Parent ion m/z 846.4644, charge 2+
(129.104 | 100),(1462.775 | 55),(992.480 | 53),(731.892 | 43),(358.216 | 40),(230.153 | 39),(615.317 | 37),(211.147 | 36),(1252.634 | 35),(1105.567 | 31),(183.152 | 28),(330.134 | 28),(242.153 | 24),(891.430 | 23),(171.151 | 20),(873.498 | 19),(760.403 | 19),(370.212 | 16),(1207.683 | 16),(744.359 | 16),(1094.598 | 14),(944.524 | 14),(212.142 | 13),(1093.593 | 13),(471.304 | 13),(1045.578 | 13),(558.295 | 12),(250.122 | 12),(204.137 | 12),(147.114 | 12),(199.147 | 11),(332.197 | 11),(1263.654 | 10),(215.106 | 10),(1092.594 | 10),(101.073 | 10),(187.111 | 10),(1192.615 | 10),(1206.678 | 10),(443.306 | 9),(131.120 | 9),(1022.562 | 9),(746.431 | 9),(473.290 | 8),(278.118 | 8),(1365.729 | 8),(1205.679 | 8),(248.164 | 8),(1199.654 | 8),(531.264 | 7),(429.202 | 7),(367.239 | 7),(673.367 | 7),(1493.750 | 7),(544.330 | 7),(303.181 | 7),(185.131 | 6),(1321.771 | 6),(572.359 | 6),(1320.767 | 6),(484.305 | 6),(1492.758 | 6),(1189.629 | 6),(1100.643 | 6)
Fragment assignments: 129.10 (y1-18), 147.11 (y1), 187.11 (y2-17), 204.14 (y2), 212.14 (b2-18), 230.15 (b2), 332.20 (y4), 358.22 (int(PLF)), 471.30 (int(PLFI)), 558.30 (y6), 615.32 (y7), 731.89 (y14^2), 744.36 (y8), 891.43 (y9), 992.48 (y10), 1105.57 (y11), 1252.63 (y12), 1365.73 (y13), 1462.78 (y14)
Call: TKPLFITFEGPEGAGK - 99%
Modified residues: none | Precursor mass error: +12.5 ppm | Matched intensity: 52% | Backbone bonds with an ion: 12 of 15 | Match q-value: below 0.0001 | Neutral mass: 1690.914 Da | Order taken from the database: T1-K2, P11-E12, G13-A14
Probably co-isolated: DVDVAM[Oxidation]TALSEAGIQR (2+, m/z 846.43): 215.11 (b2), 303.18 (y2), 330.13 (b3), 429.20 (b4), 473.29 (y4), 544.33 (y5), 673.37 (y6), 760.40 (y7), 944.52 (y9), 1045.58 (y10), 1192.62 (y11), 1263.65 (y12)

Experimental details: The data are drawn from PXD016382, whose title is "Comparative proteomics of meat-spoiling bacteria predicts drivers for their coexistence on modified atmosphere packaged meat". Recorded for this sample: material: bacterial cells; medium: meat simulation medium; time: exponential growth phase. Protein cleavage by trypsin. The instrument was Q Exactive HF-X, and the fragmentation method was HCD.